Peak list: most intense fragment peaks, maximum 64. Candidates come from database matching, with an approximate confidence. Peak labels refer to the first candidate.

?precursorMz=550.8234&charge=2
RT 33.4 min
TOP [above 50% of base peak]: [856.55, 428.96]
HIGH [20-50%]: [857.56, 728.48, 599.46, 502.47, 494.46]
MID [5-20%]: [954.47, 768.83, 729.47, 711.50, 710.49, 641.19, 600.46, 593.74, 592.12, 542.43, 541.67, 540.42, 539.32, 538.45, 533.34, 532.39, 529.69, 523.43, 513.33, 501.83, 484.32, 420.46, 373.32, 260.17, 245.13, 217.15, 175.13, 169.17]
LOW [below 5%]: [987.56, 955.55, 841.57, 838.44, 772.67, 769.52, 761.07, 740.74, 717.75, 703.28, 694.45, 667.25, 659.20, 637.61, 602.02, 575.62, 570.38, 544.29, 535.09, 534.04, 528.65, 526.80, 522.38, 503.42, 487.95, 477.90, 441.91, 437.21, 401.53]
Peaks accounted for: 260.17 = y2 | 599.46 = y5 | 728.48 = y6 | 856.55 = y7 | 428.96 = y7++ | 987.56 = y8 | 494.46 = y8++ | 245.13 = b2 | 841.57 = b7 | 954.47 = b8 | 217.15 = a2 | 373.32 = b3 or y3 | 484.32 = b4-H2O or y4-H2O | 502.47 = y4 or b4 | 710.49 = b6-H2O or y6-H2O | 541.67 = p-H2O++ | 600.46 = y5 isotope | 729.47 = y6 isotope | 857.56 = y7 isotope | 955.55 = b8 isotope
Proposed peptide: IMKEPELLK
Chance of being right: 99%
Could also be: nothing close
Modifications: none
Elemental formula: C50H89N11O14S
Precursor mass error: +1.0 ppm
Share of listed intensity explained: 66%
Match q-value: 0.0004
Order not shown by the fragments: P5-L7

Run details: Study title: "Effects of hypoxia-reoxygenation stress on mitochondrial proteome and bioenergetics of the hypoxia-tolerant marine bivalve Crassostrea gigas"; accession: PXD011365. Species sampled: Magallana gigas. Sample conditions: material: gill mitochondria. Proteolysis: trypsin. Fragment ions were generated by CID. Low-resolution MS/MS; allow 0.5 m/z on fragment masses.